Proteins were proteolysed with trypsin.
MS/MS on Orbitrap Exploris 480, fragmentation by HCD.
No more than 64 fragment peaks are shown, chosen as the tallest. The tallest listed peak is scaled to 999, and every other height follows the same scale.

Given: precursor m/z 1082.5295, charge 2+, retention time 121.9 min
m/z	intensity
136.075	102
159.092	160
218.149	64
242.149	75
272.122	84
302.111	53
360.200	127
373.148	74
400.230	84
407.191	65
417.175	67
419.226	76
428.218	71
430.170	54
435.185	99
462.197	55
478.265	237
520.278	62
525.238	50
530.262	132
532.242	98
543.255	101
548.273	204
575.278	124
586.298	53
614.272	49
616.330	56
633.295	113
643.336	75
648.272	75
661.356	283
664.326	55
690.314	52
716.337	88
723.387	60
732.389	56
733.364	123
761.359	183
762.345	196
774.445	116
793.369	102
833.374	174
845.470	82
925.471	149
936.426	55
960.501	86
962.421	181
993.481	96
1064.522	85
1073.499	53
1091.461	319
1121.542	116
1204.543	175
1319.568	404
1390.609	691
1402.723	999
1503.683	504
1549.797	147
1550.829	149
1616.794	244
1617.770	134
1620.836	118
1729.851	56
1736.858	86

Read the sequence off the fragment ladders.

Precursor: m/z 1082.5295; charge: 2+; neutral mass: 2163.044 Da.

y series (read from the C-terminus; start 19.018, water plus a proton):
y 360.200: +341.182 = an unassigned stretch
y 532.242: +172.042 = a mass that would fit D + G
y 633.295: +101.053 = T
y 762.345: +129.050 = E
y 833.374: +71.029 = A
y 962.421: +129.047 = E
y 1091.461: +129.040 = E
y 1204.543: +113.082 = L/I
y 1319.568: +115.025 = D
y 1390.609: +71.041 = A
y 1503.683: +113.074 = L/I
y 1729.851: +226.168 = a mass that would fit L/I + L/I
Difference between MH+ and the last y ion: 434.20 = an unassigned stretch

In the b series, reading runs from the N-terminus and begins at a proton (1.007):
b 272.122: +271.115 = a mass that would fit D + R
b 435.185: +163.063 = Y
b 548.273: +113.088 = L/I
b 661.356: +113.083 = L/I
b 774.445: +113.089 = L/I
b 845.470: +71.025 = A
b 960.501: +115.031 = D
b 1402.723: +442.222 = an unassigned stretch

So far the sequence reads <gap 271.115>YLLLADLEEAET<gap 172.042><gap 341.182>, with masses in place of the unread parts. Mass does not tell L from I, so L stands for either.

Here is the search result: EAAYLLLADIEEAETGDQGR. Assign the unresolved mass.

EAA weighs 271.117, for the gap of 271.115.
GD weighs 172.048, for the gap of 172.042.
QGR weighs 341.181, for the gap of 341.182.
Peptide mass: 2163.033 Da (calculated).

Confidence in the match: firm, 99%
Marked peaks:
360.20	y3
532.24	y5
633.30	y6
762.35	y7
833.37	y8
962.42	y9
1091.46	y10
1204.54	y11
1319.57	y12
1390.61	y13
1503.68	y14
1616.79	y15
1729.85	y16
272.12	b3
435.19	b4
548.27	b5
661.36	b6
774.45	b7
845.47	b8
960.50	b9
1402.72	b13
417.18	b4-H2O
530.26	b5-H2O
643.34	b6-H2O
407.19	a4
520.28	a5
1073.50	precursor-H2O++
419.23	int. AAYL
136.08	Y immonium
Likely co-fragmented peptide: LGAWDAFPALQTVEADPYAK (2+, m/z 1082.04): y2 218.15, b3 242.15, y4 478.27, b5 543.26, y6 664.33, b7 761.36, y7 793.37, y10 1121.54, y14 1549.80, y15 1620.84